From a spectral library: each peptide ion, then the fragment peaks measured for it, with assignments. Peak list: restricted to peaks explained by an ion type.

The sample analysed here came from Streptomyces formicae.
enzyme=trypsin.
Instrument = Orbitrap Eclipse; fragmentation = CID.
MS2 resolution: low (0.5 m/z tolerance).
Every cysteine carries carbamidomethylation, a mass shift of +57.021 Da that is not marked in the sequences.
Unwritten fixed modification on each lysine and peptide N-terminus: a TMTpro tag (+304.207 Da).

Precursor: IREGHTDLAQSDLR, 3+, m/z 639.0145
(288.2 436) y2
(557.3 166) b7²⁺ or b2-NH3
(614.0 30) b8²⁺
(802.4 95) y7
(803.4 23) y7 isotope
(805.8 92) b12-H2O²⁺ or b12-NH3²⁺
(814.4 999) b12²⁺
How sure: 95%

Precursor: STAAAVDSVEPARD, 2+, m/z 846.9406
(364.2 31) a1
(392.2 122) b1
(441.2 67) y4-NH3
(458.3 341) y4
(493.2 75) b2
(564.3 114) b3
(587.2 45) y5
(635.4 112) b4
(706.4 140) b5
(773.4 999) y7
(780.4 339) b13²⁺
(805.5 144) b6
(837.9 153) precursor-H2O²⁺
(888.4 81) y8
(889.3 47) y8 isotope
(920.5 771) b7
(987.5 99) y9
(1007.5 75) b8
(1058.5 82) y10
(1088.6 97) b9-H2O
(1106.6 77) b9
(1129.5 158) y11
(1200.6 124) y12
(1217.6 31) b10-H2O
(1235.6 640) b10
(1236.6 67) b10 isotope
(1301.6 210) y13
(1302.5 27) y13 isotope
How sure: 99%

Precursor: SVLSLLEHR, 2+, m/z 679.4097
(312.1 547) y2
(392.2 138) b1
(491.2 97) b2
(537.3 176) y4-NH3
(604.4 176) b3
(605.6 78) b3 isotope
(667.3 177) y5
(670.4 599) precursor-H2O²⁺
(691.5 76) b4
(754.3 123) y6
(804.5 149) b5
(867.5 116) y7
(917.6 216) b6
(966.5 142) y8
(1046.6 999) b7
(1047.6 226) b7 isotope
(1183.6 350) b8
How sure: 99%

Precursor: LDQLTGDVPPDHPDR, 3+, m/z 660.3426
(387.1 137) y3
(417.2 913) y7²⁺
(466.7 277) y8²⁺
(533.3 98) b2
(736.4 197) y6
(774.5 287) b4
(797.4 108) b12²⁺
(833.4 999) y7
(875.4 107) b5
(903.4 234) b14²⁺
(1047.5 388) y9
(1146.6 443) b8
(1147.6 360) b8 isotope
How sure: 99%

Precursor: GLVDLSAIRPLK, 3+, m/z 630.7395
(362.2 22) b1
(445.3 24) b6²⁺
(451.4 57) y1
(471.9 29) b7-H2O²⁺
(475.3 35) b2
(601.5 999) y8²⁺
(615.3 81) b9²⁺
(661.4 176) y3
(689.4 328) b4
(690.5 81) b4 isotope
How sure: 99%